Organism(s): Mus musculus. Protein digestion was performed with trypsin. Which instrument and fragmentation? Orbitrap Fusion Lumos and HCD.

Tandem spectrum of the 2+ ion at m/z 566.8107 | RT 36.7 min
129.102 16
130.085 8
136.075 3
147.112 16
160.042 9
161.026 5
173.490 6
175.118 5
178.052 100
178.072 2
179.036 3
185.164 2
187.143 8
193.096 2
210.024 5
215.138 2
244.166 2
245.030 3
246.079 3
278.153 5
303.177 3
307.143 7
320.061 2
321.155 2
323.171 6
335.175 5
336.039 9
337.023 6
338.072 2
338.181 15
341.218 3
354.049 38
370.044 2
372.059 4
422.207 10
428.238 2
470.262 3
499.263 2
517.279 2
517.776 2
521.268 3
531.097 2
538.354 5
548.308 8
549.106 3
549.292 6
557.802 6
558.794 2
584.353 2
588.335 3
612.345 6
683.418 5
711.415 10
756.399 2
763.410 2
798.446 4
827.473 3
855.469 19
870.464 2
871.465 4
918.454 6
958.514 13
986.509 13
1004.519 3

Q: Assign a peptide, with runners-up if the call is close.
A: VNREIVSGMK - near certain, 99%

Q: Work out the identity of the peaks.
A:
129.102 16 y1-H2O
130.085 8 y1-NH3
136.075 3 ?
147.112 16 y1
160.042 9 ?
161.026 5 ?
173.490 6 ?
175.118 5 ?
178.052 100 ?
178.072 2 ?
179.036 3 ?
185.164 2 ?
187.143 8 ?
193.096 2 ?
210.024 5 ?
215.138 2 ?
244.166 2 ?
245.030 3 ?
246.079 3 ?
278.153 5 y2
303.177 3 ?
307.143 7 ?
320.061 2 ?
321.155 2 ?
323.171 6 ?
335.175 5 y3
336.039 9 ?
337.023 6 ?
338.072 2 ?
338.181 15 ?
341.218 3 ?
354.049 38 ?
370.044 2 ?
372.059 4 ?
422.207 10 y4
428.238 2 b8++
470.262 3 ?
499.263 2 b4
517.279 2 y9++
517.776 2 ?
521.268 3 ?
531.097 2 ?
538.354 5 ?
548.308 8 ?
549.106 3 ?
549.292 6 ?
557.802 6 precursor-H2O++
558.794 2 ?
584.353 2 a5
588.335 3 ?
612.345 6 b5
683.418 5 a6
711.415 10 b6
756.399 2 ?
763.410 2 y7
798.446 4 b7
827.473 3 a8
855.469 19 b8
870.464 2 ?
871.465 4 ?
918.454 6 ?
958.514 13 a9
986.509 13 b9
1004.519 3 ?

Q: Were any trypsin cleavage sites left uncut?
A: 1, on the C-terminal side of R3.

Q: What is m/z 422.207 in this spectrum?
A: The peak at m/z 422.207 is the ion y4, which here means the last 4 residues (SGMK), charge 1+.

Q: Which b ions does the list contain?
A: b4, b5, b6, b7, b8 and b9.